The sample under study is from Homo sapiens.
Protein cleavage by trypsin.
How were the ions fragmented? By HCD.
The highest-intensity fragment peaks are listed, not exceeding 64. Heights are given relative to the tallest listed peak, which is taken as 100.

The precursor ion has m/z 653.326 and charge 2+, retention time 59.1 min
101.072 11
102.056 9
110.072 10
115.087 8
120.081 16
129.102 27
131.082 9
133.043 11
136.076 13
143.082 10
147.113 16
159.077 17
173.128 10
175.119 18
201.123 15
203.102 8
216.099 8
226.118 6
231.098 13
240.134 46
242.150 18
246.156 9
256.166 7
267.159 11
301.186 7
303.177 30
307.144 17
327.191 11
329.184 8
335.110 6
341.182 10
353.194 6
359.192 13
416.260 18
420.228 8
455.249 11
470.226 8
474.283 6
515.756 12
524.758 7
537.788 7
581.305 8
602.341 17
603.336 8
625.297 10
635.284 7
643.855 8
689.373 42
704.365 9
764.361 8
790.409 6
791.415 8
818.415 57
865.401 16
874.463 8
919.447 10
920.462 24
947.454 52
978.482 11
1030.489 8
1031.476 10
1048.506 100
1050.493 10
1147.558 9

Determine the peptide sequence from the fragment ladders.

In neutral form, the 2+ precursor at m/z 653.326 has a mass of 1304.637 Da.

Take water plus a proton (19.018) as the start and read the y series from the C-terminus:
y1 175.119: +156.101 = R
y2 246.156: +71.037 = A
y3 303.177: +57.021 = G
y4 416.260: +113.083 = L/I
y5 602.341: +186.081 = W
y6 689.373: +87.032 = S
y7 818.415: +129.042 = E
y8 947.454: +129.039 = E
y9 1048.506: +101.052 = T
From the end of the y ladder to the whole peptide (MH+): 257.14 = perhaps E + K, or R + T (order unknown)

The b-ion series, read from the N-terminus, with a start of 1.007 (one proton):
b2 159.077: +158.070 = perhaps A + S, or G + T (order unknown)
b4 359.192: +200.115 = perhaps L/I + S, or T + V (order unknown)

Across the two ladders, b 159.077 to the complement of y 1048.506: 99.07 = V

Putting the steps together: (158.070 Da)VTEESWLGAR. This is not a full sequence. L stands for leucine or isoleucine, which have the same mass.

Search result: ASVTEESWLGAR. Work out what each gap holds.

158.070 = AS (calculated 158.069)
The whole peptide comes to 1304.636 Da, against 1304.637 measured.

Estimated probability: 99%
Labelled peaks:
y1 175.12
y2 246.16
y3 303.18
y4 416.26
y5 602.34
y6 689.37
y7 818.42
y8 947.45
y9 1048.51
y9++ 524.76
b2 159.08
b4 359.19
y9-H2O 1030.49
y9-NH3 1031.48
y9-H2O++ 515.76
b3-H2O 240.13
b4-H2O 341.18
b5-H2O 470.23
a2 131.08
internal-VT-CO 173.13
internal-VT 201.12
internal-TE-CO 203.10
internal-TE 231.10
internal-LGA 242.15
immonium E 102.06